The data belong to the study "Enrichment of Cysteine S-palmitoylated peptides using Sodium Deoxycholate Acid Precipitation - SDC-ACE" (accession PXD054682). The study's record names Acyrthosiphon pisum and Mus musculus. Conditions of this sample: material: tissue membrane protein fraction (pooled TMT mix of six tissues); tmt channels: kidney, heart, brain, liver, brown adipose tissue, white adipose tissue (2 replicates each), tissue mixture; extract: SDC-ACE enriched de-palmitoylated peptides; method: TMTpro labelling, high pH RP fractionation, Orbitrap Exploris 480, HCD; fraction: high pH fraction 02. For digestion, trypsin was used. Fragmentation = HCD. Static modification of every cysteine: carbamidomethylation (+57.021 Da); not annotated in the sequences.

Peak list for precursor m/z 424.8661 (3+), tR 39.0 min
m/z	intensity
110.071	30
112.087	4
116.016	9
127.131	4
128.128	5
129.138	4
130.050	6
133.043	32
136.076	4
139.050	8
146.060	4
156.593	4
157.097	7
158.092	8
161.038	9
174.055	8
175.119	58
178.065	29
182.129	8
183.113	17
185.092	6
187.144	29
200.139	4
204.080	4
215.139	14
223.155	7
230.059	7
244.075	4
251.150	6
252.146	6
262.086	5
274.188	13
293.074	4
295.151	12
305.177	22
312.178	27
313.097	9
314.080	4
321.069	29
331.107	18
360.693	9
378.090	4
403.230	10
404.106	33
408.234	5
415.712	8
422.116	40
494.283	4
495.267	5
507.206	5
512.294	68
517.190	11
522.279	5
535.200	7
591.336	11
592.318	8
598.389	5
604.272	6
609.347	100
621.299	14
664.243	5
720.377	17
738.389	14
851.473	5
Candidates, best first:
- CCTLEPSLHR (confident)
Molecular formula: C51H85N17O17S2
Monoisotopic mass: 1271.5751 Da
Precursor error: +1.1 ppm
Explained intensity: 74%
Bonds covered: 7 of 9
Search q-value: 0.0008
Protein match: D-aspartate oxidase (Ddo, Q922Z0)
Location: 258-267
Taxon: Mus musculus
Neutral mass: 1271.576 Da
Marked peaks: immonium H 110.07; immonium R-NH3 112.09; a(1) 133.04; y(2)++ 156.59; PS-CO internal 157.10; y(1)-NH3 158.09; y(1) 175.12; PS internal 185.09; TL-CO internal 187.14; TL internal 215.14; LH-CO internal 223.16; CT-H2O internal 244.08; LH internal 251.15; CT internal 262.09; a(2) 293.07; y(2)-NH3 295.15; y(5)++ 305.18; y(2) 312.18; b(2) 321.07; y(6)-H2O++ 360.69; b(3)-H2O 404.11; y(3)-NH3 408.23; b(3) 422.12; y(4)-H2O 494.28; y(4)-NH3 495.27; a(4) 507.21; y(4) 512.29; b(4)-H2O 517.19; b(4) 535.20; y(5)-H2O 591.34; y(5)-NH3 592.32; y(5) 609.35; b(5) 664.24; y(6)-H2O 720.38; y(6) 738.39; y(7) 851.47